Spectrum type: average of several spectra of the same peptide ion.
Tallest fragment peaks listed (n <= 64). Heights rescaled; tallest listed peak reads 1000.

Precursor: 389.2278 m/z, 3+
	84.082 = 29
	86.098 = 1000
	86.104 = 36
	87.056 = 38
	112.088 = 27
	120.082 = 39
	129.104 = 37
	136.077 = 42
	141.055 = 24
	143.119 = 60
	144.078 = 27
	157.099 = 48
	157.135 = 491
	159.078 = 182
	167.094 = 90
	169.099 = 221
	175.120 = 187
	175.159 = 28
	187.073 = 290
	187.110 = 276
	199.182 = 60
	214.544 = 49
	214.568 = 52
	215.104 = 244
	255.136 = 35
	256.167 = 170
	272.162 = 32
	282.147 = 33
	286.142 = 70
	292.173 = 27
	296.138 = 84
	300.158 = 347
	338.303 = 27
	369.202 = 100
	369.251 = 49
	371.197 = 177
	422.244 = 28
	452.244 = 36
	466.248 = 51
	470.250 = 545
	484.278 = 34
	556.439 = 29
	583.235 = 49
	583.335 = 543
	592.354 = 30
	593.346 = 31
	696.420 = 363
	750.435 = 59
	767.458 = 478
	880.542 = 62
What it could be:
* VDALALITH[Carbamidomethyl]R (confidence 99%)
Calculated monoisotopic mass: 1164.6615 Da | Backbone bonds with an ion: 6 of 9 | Source protein: Elongation factor 4 (lepA, P60785) | Protein positions: 492-501 | Taxon: Escherichia coli | Order taken from the database: V1-D2, A5-L6, I7-T8
Peak assignments:
imm L/I	86.098
imm R-NH3	112.088
DA-CO internal	159.078
y1	175.120
DA internal	187.073
a2	187.110
b2	215.104
ALA internal	256.167
b3	286.142
y4 2+	292.173
TH[Carbamidomethyl] internal	296.138
DAL internal	300.158
y2	369.202
ALAL internal	369.251
DALA internal	371.197
y3-H2O	452.244
prec 2+	583.335
y6-NH3	750.435
y6	767.458
y7	880.542

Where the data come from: organism=Escherichia coli. Ion dissociation was performed by HCD.